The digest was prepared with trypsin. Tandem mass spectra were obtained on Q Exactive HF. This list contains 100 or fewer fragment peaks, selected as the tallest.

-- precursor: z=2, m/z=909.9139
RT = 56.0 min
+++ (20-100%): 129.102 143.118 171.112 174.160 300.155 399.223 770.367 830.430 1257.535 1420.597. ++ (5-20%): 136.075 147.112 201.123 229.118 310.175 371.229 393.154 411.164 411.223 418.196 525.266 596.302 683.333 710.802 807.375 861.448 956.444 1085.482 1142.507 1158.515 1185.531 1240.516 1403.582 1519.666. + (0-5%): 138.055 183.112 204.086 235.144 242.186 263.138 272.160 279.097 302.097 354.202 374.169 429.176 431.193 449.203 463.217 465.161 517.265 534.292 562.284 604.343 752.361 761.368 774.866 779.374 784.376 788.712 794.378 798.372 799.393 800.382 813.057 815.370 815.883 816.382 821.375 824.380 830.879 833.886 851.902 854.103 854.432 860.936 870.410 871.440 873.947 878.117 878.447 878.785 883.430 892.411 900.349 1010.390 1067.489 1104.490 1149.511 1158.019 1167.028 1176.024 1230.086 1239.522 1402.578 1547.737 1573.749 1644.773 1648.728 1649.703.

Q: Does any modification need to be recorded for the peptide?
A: Yes. What should be reported: deamidation on N6.

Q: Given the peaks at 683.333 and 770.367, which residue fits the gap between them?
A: A residue mass of 87.032, that of serine (S), matches the observed gap of 87.034.

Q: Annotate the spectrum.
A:
m/z 129.102: y(1)-H2O
m/z 136.075: immonium Y
m/z 143.118: a(2)
m/z 147.112: y(1)
m/z 171.112: b(2)
m/z 201.123: internal EV-CO
m/z 229.118: internal EV
m/z 235.144: internal VY-CO
m/z 263.138: internal VY
m/z 272.160: a(3)
m/z 279.097: internal YN(deam)
m/z 300.155: b(3)
m/z 302.097: internal N(deam)GE
m/z 310.175: y(2)
m/z 371.229: a(4)
m/z 399.223: b(4)
m/z 411.223: y(3)
m/z 465.161: internal YN(deam)GE
m/z 525.266: y(4)
m/z 534.292: a(5)
m/z 562.284: b(5)
m/z 596.302: y(5)
m/z 683.333: y(6)
m/z 710.802: y(12)++
m/z 752.361: y(7)-H2O
m/z 770.367: y(7)
m/z 956.444: y(8)
m/z 1085.482: y(9)
m/z 1142.507: y(10)
m/z 1239.522: y(11)-H2O
m/z 1240.516: y(11)-NH3
m/z 1257.535: y(11)
m/z 1402.578: y(12)-H2O
m/z 1403.582: y(12)-NH3
m/z 1420.597: y(12)
m/z 1519.666: y(13)

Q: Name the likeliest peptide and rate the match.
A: GIEVYN(deam)GEWSSANTYK
Match probability: 99%
Could also be: n/a

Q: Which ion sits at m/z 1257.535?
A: m/z: 1257.535 | Ion: y(11) | Description: the last 11 residues (NGEWSSANTYK), charge 1+

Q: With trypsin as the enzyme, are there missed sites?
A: It has none.